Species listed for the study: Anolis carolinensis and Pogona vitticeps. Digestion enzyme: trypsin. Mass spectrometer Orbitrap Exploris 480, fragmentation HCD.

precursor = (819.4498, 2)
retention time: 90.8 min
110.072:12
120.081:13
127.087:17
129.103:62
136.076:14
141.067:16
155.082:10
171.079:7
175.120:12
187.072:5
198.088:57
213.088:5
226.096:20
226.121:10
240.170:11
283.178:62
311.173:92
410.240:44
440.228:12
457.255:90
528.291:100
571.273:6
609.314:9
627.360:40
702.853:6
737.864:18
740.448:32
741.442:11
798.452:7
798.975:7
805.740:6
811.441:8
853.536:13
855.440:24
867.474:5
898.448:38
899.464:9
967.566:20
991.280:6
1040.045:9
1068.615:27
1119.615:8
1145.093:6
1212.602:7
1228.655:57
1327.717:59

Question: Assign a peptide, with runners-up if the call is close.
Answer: [Carbamyl]-PGIVC[Carbamidomethyl]TNLLVAPGQR, probability 90%

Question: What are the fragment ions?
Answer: 127.09 internal PG-CO | 141.07 b1 | 155.08 internal PG | 175.12 y1 | 198.09 b2 | 226.12 internal APG | 283.18 a3 | 311.17 b3 | 410.24 b4 | 440.23 y4-NH3 | 457.26 y4 | 528.29 y5 | 627.36 y6 | 740.45 y7 | 853.54 y8 | 898.45 b8 | 967.57 y9 | 1068.62 y10 | 1228.66 y11 | 1327.72 y12

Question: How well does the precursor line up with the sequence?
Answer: m/z (calc) = 819.4432; error = +8.0 ppm.

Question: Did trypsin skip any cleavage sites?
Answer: Missed sites: 0.

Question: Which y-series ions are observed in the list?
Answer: y1, y4, y5, y6, y7, y8, y9, y10, y11 and y12.